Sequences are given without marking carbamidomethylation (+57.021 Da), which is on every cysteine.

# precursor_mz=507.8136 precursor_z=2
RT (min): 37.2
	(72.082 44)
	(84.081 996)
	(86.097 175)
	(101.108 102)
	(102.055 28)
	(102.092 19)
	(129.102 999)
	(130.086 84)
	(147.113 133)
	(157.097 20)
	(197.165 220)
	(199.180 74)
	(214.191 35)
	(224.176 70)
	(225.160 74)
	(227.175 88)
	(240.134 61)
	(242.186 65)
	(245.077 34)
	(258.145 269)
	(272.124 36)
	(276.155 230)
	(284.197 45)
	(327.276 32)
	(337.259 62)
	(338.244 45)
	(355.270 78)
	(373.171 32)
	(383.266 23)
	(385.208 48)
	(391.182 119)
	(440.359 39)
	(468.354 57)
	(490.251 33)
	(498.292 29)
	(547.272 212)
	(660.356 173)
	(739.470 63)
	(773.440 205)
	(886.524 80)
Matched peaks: 147.113 [y1 +K], 276.155 [y2 +E], 391.182 [y3 +D], 490.251 [y4 +V], 547.272 [y5 +G], 660.356 [y6 +I], 773.440 [y7 +L], 886.524 [y8 +L], 242.186 [b2 +KL], 355.270 [b3 +L], 468.354 [b4 +I], 739.470 [b7 +GVD], 129.102 [y1-18], 130.086 [y1-17], 258.145 [y2-18], 373.171 [y3-18], 224.176 [b2-18], 225.160 [b2-17], 337.259 [b3-18], 338.244 [b3-17], 101.108 [a1], 214.191 [a2], 327.276 [a3], 440.359 [a4], 157.097 [internal GV], 199.180 [internal LL-28], 227.175 [internal LL], 245.077 [internal DE], 272.124 [internal GVD], 284.197 [internal LIG], 383.266 [internal LIGV], 385.208 [internal IGVD], 72.082 [imm(V)], 84.081 [imm(K-17)], 86.097 [imm(L/I)], 102.055 [imm(E)]
Putative peptide: KLLIGVDEK (firm)
Mods: none; Formula: C46H83N11O14; Monoisotopic mass: 1013.6121 Da; Precursor mass error: +0.5 ppm; Matched intensity: 94%; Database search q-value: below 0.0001; Precursor neutral mass: 1013.613 Da; Order not fixed by the main ion series: none

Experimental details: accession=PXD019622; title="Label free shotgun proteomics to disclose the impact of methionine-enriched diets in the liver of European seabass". The biological source of the sample is Dicentrarchus labrax. Experimental condition: material: liver; time: 85 days of feeding. Digestion enzyme: trypsin. Instrument of acquisition: Q Exactive.